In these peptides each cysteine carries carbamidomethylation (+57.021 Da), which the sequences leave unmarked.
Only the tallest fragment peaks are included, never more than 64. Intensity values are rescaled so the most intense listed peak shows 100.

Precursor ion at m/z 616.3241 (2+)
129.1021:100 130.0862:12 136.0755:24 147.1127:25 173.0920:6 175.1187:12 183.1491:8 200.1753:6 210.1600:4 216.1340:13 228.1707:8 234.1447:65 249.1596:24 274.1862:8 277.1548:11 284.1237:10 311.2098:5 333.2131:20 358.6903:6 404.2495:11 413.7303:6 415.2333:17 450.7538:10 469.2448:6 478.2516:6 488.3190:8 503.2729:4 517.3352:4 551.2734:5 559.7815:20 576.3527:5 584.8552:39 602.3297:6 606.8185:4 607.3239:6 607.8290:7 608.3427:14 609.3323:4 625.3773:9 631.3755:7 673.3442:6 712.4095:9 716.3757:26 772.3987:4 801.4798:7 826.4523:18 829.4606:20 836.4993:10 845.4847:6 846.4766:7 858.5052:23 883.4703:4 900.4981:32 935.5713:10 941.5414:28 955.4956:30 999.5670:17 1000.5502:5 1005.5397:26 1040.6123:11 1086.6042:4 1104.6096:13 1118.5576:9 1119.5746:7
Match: IYENSHTLVR - 99%
Modified residues: none; Monoisotopic mass: 1230.6357 Da; Precursor mass error: -1.7 ppm; Matched intensity: 24%; Backbone bonds with an ion: 8 of 9; Organism: Dicentrarchus labrax; Precursor neutral mass: 1230.634 Da; Specificity: one end was not made by the enzyme; Order not shown by the fragments: T7-L8
Peak assignments: 136.0755 Imm-Y | 175.1187 y1 | 249.1596 a2 | 274.1862 y2 | 277.1548 b2 | 413.7303 y7++ | 469.2448 y8-H2O++ | 478.2516 y8++ | 488.3190 y4 | 551.2734 y9-NH3++ | 559.7815 y9++ | 607.3239 precursor-H2O++ | 607.8290 precursor-H2O++ iso1 | 625.3773 y5 | 712.4095 y6 | 826.4523 y7 | 955.4956 y8 | 1118.5576 y9

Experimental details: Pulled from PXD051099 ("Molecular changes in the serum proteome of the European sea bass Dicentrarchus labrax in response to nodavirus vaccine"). The specimen is from Dicentrarchus labrax. Protein cleavage by trypsin. Instrument | Orbitrap Exploris 480.